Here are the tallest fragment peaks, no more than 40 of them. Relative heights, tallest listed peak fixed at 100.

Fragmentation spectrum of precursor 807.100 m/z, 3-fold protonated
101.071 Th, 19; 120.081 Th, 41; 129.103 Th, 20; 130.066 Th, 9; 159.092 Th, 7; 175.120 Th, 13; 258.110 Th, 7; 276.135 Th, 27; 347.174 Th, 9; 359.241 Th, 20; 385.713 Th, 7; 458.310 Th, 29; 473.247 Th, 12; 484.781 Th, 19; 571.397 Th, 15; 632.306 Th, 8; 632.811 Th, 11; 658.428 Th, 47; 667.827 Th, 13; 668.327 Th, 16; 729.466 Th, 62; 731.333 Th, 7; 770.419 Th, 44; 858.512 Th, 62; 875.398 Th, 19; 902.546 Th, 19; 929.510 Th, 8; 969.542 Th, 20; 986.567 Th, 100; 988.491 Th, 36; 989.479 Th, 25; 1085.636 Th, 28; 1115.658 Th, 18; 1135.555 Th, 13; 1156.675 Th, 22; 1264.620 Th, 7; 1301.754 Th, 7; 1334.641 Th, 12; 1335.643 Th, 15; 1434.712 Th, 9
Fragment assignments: 175.120: y1 | 359.241: y3 | 458.310: y4 | 571.397: y5 | 658.428: y6 | 729.466: y7 | 858.512: y8 | 986.567: y9 | 1085.636: y10 | 1156.675: y11 | 875.398: b8 | 988.491: b9 | 1135.555: b10 | 632.306: b11^2 | 1334.641: b12 | 667.827: b12^2 | 969.542: y9-NH3 | 484.781: y9-H2O^2 | 258.110: internal-QE | 276.135: internal-FQ | 347.174: internal-FQA | 101.071: immonium Q | 120.081: immonium F | 632.811: b11^2 13C | 668.327: b12^2 13C | 1335.643: b12 13C
Shortlist:
1. IKENMDSGIFQAVQEASIVALR (very high)
Modifications: none | Elemental formula: C105H175N29O34S | Monoisotopic mass: 2418.2577 Da | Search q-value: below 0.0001 | Protein: LL-diaminopimelate aminotransferase (dapL, Q72BI1) | Neutral mass: 2418.278 Da

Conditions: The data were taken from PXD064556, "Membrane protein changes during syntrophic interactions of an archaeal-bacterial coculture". The study covers Nitratidesulfovibrio vulgaris str. Hildenborough and Methanococcus maripaludis S2. Experimental condition: material: whole cells; medium: CCMA medium, anaerobic, 37 °C; time: stationary phase. Peptides were produced with trypsin as the protease. For these measurements the instrument was Orbitrap Exploris 480 and fragmentation was done by HCD.